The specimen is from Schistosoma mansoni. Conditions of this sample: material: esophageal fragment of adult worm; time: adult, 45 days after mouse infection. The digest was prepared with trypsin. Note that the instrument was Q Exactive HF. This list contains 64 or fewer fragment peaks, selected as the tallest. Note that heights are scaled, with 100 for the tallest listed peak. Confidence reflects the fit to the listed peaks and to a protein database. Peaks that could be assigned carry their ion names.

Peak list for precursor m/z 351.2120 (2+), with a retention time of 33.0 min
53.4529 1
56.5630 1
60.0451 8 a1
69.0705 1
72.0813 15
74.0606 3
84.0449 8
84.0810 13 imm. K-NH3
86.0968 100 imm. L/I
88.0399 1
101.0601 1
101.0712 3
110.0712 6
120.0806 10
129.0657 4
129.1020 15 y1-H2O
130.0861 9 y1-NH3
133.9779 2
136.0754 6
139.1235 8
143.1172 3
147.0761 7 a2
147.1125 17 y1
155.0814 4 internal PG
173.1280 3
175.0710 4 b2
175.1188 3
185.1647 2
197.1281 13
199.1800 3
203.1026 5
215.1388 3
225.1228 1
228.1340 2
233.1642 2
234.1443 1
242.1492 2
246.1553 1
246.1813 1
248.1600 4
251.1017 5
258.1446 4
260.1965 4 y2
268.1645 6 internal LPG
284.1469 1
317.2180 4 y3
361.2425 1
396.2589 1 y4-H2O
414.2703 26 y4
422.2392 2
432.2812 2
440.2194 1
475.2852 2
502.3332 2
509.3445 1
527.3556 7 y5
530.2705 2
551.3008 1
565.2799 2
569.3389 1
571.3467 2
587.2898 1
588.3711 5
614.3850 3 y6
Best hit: SSLPGLK - strong, 95%
Monoisotopic mass: 700.4119 Da | Precursor error: -3.5 ppm | Intensity explained: 59% | Backbone bonds with an ion: 6 of 6